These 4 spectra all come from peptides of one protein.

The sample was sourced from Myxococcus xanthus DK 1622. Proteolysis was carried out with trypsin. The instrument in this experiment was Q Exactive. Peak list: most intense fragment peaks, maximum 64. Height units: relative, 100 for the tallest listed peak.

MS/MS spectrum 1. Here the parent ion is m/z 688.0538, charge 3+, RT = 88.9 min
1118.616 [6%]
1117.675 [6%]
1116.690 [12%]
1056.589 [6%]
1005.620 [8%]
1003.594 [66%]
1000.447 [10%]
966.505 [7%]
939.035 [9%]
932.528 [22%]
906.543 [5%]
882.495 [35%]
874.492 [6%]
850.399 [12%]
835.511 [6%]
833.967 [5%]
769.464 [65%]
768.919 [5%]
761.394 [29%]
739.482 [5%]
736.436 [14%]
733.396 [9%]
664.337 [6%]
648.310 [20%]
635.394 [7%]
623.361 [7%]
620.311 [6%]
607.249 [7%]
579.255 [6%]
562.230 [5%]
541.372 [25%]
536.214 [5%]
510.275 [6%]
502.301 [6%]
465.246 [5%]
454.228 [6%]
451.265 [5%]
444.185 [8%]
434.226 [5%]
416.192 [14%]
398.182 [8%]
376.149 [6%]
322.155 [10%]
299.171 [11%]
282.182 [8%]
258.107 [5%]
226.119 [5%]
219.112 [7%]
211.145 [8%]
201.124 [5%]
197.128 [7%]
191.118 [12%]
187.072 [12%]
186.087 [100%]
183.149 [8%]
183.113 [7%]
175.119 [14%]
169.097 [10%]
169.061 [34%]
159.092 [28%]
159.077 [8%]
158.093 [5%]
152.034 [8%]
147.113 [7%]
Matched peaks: a(2) at 158.09, b(2)-17 at 169.06, int. PA at 169.10, y(1) at 175.12, int. VT-18 at 183.11, int. LP-28 at 183.15, b(2) at 186.09, int. VT at 201.12, int. LP at 211.15, int. LPA at 282.18, b(3) at 299.17, y(3) at 451.27, int. PLQD at 454.23, y(9)^2 at 502.30, y(5) at 635.39, int. PLQDGH at 648.31, y(6) at 736.44, y(14)-17^2 at 768.92, y(15)^2 at 833.97, y(7) at 835.51, y(16)^2 at 882.50, y(8) at 906.54, y(17)^2 at 939.04, y(9) at 1003.59
Candidate: GQLPLQDGHLPAVTAILYR
Est. probability: 99%
Likely interfering peptide: ADAWYPMPALLK [z=2] - y(1) at 147.11, b(2) at 187.07, b(3) at 258.11, b(4) at 444.19, y(5) at 541.37, b(5) at 607.25, y(7) at 769.46, y(8) at 932.53

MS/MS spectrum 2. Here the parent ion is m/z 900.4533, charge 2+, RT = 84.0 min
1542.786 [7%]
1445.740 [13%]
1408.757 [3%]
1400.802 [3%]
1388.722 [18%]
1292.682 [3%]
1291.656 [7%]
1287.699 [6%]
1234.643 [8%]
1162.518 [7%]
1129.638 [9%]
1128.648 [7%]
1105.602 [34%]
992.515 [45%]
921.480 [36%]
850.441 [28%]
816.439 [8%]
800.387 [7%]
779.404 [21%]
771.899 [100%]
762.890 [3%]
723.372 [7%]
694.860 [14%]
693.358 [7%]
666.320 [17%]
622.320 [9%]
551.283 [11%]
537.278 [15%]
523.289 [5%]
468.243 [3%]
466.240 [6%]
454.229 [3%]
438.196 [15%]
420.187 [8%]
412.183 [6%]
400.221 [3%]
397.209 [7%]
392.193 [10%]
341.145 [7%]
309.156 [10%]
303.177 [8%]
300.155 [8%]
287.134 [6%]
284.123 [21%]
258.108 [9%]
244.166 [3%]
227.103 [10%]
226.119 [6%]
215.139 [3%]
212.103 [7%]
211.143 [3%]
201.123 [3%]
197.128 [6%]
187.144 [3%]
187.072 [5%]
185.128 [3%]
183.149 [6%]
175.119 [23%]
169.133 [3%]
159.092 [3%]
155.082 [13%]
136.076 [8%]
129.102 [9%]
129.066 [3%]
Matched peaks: b(2) at 129.07, imm(Y) at 136.08, int. PG at 155.08, y(1) at 175.12, int. LA at 185.13, int. GE at 187.07, int. GPG at 212.10, int. EP at 227.10, b(3) at 258.11, int. GEP at 284.12, int. GEL at 300.16, y(2) at 303.18, int. PGPG at 309.16, int. GEPG at 341.15, int. PGEL at 397.21, b(5) at 412.18, int. PGPGE at 438.20, y(3) at 466.24, int. PGELA at 468.24, y(4) at 537.28, int. PGPGEL at 551.28, y(5) at 666.32, y(13)^2 at 694.86, y(14)^2 at 723.37, y(15)-18^2 at 762.89, y(15)^2 at 771.90, y(6) at 779.40, y(7) at 850.44, y(8) at 921.48, y(9) at 992.52, y(10) at 1105.60, y(11) at 1234.64, y(12) at 1291.66, y(13) at 1388.72, y(14) at 1445.74, y(15) at 1542.79
Candidate: AGEPGPGELAAALEAYQR
Est. probability: 99%

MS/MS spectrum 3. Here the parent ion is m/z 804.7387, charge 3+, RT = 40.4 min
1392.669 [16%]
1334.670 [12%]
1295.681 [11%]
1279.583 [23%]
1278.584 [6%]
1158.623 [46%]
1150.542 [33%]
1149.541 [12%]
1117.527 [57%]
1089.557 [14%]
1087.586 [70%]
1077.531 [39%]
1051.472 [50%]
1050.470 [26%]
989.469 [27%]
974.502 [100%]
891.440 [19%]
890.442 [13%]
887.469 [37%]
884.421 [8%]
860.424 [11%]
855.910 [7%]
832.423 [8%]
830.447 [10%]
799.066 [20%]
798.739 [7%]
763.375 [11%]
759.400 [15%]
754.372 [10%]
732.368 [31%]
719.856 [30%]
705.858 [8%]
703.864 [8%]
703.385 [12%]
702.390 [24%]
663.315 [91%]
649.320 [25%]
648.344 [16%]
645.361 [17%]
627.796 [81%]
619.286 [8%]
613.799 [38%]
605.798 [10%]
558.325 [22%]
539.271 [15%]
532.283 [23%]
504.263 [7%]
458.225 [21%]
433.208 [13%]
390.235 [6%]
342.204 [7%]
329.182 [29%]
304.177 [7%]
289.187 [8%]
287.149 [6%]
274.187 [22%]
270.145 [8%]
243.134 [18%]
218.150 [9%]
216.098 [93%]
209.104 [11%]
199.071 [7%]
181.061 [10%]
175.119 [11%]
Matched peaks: y(1) at 175.12, int. HA at 209.10, int. EL at 243.13, b(2)-17 at 287.15, b(2) at 304.18, y(5) at 532.28, b(10)-17^2 at 619.29, b(10)^2 at 627.80, y(6) at 645.36, y(13)^2 at 648.34, b(11)^2 at 663.32, y(7) at 702.39, y(14)-17^2 at 703.86, b(12)^2 at 719.86, b(6) at 732.37, b(13)-18^2 at 754.37, b(13)^2 at 763.38, p-18^3 at 798.74, p-17^3 at 799.07, y(8) at 830.45, b(15)^2 at 855.91, b(7) at 860.42, b(16)^2 at 884.42, y(9) at 887.47, y(10) at 974.50, b(8) at 989.47, y(11) at 1087.59, b(9) at 1117.53, y(12) at 1158.62, y(13) at 1295.68
Candidate: FRAELDQEQHAISGQGLGAQTR
Est. probability: 99%
Likely interfering peptide: SQLEVC[Carbamidomethyl]MNSPATAAK [z=2] - b(2) at 216.10, y(2) at 218.15, y(3) at 289.19, b(3) at 329.18, y(4) at 390.24, b(4) at 458.23, y(6) at 558.33, y(8) at 759.40, y(9) at 890.44, y(10) at 1050.47, y(11) at 1149.54, y(12) at 1278.58

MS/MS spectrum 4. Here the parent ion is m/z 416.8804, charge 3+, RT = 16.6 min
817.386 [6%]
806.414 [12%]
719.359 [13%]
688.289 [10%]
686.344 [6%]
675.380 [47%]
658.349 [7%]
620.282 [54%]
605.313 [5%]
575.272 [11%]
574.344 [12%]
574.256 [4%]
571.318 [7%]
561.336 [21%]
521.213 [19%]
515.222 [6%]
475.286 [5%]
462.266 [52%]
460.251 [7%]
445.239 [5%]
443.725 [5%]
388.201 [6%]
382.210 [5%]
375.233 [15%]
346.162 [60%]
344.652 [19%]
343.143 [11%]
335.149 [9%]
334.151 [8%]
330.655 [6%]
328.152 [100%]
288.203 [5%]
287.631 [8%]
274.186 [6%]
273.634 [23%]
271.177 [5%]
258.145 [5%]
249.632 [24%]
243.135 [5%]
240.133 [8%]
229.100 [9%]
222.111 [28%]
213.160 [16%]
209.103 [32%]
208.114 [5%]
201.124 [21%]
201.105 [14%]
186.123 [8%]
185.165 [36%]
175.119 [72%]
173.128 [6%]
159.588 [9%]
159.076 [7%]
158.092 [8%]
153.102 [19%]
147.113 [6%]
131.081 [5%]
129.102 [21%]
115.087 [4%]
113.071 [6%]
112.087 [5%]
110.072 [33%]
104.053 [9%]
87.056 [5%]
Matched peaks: imm(N) at 87.06, imm(M) at 104.05, imm(H) at 110.07, imm(R-17) at 112.09, y(1)-17 at 158.09, int. SL-28 at 173.13, y(1) at 175.12, int. PM-28 at 201.11, int. SL at 201.12, b(2) at 209.10, b(4)^2 at 222.11, int. PM at 229.10, y(2)-17 at 271.18, b(5)^2 at 287.63, y(2) at 288.20, b(3)-18 at 328.15, int. PMN at 343.14, b(6)^2 at 344.65, b(3) at 346.16, y(3) at 375.23, y(8)-17^2 at 443.73, y(4)-17 at 445.24, y(4) at 462.27, y(5) at 561.34, b(5) at 574.26, y(6)-17 at 658.35, y(6) at 675.38, y(7) at 806.41
Candidate: HAHPMNVSSLR
Est. probability: 99%

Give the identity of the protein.
Uncharacterized protein (MXAN_4413, Q1D439).

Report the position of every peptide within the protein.
HAHPMNVSSLR (78-88), GQLPLQDGHLPAVTAILYR (143-161), AGEPGPGELAAALEAYQR (284-301), FRAELDQEQHAISGQGLGAQTR (332-353).

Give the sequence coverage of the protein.
Covered residues: 70/466 (15%).